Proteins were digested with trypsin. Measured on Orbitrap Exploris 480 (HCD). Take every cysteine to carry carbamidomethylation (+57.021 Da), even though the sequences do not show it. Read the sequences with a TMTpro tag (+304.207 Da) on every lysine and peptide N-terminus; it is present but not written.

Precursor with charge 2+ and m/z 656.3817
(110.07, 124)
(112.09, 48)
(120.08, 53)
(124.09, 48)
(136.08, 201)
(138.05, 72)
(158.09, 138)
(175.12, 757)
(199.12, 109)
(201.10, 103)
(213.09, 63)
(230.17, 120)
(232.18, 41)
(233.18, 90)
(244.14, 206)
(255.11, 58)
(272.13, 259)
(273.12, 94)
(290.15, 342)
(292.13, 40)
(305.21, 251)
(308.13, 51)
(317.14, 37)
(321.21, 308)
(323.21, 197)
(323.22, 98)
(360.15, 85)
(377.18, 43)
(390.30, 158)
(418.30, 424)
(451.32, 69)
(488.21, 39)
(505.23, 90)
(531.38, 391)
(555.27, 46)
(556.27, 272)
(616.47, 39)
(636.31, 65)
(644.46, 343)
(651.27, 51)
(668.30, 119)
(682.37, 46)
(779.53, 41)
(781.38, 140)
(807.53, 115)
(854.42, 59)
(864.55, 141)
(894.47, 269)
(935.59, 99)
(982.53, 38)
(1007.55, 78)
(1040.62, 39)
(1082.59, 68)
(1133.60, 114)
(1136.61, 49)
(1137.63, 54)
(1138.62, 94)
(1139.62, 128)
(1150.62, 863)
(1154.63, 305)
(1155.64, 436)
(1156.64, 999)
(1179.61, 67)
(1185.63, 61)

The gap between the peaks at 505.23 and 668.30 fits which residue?
The spacing of 163.07 matches tyrosine (Y), whose residue mass is 163.06.

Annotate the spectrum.
112.09  immonium R-NH3
136.08  immonium Y
158.09  y1-NH3
175.12  y1
272.13  y2-H2O
273.12  y2-NH3
290.15  y2
292.13  internal-YGA
305.21  intact tag
360.15  y3-NH3
377.18  y3
390.30  a1
418.30  b1
488.21  y5-NH3
505.23  y5
531.38  b2
616.47  a3
644.46  b3
651.27  y6-NH3
668.30  y6
779.53  a4
781.38  y7
807.53  b4
864.55  b5
894.47  y8
935.59  b6

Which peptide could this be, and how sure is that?
LLIYGASN(deam)R [99%]

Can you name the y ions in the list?
y1, y2, y3, y5, y6, y7 and y8.